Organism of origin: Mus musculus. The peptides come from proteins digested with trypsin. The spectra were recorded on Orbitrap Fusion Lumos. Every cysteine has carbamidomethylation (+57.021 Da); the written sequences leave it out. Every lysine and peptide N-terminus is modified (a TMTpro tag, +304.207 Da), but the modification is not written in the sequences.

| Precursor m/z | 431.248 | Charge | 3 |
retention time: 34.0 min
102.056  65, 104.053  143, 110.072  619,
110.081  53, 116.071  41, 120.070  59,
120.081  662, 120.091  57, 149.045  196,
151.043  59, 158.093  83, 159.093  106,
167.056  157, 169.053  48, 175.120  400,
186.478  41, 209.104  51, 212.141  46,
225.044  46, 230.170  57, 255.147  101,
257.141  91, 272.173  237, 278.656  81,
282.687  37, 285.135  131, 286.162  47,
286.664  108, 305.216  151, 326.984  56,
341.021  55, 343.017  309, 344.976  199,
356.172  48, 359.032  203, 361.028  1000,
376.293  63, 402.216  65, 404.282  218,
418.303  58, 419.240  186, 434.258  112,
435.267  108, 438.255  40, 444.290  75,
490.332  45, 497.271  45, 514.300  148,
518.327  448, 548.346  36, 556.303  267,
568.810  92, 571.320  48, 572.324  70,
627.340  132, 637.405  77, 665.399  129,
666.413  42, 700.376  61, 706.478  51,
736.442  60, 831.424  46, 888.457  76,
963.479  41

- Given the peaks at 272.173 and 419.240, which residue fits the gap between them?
  The two peaks differ by 147.067; this matches phenylalanine (F), residue mass 147.068.

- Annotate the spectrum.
  120.08 = imm. F, 110.07 = imm. H, 518.33 = b2, 175.12 = y1, 556.30 = y4, 272.17 = y2, 404.28 = b1, 419.24 = y3, 305.22 = intact tag, 627.34 = y5, 285.14 = int. HF, 665.40 = b3, 255.15 = y2-NH3, 257.14 = int. HF-CO, 158.09 = y1-NH3, 278.66 = y4²⁺, 637.41 = a3, 888.46 = y7, 402.22 = y3-NH3, 376.29 = a1, 736.44 = b4, 209.10 = int. AH, 356.17 = int. FAH, 490.33 = a2

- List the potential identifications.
  VNFAHFPR - high, 99%

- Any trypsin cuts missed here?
  Zero missed sites.

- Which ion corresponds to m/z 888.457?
  m/z: 888.457 | Ion: y7 | Description: the last 7 residues (NFAHFPR), charge 1+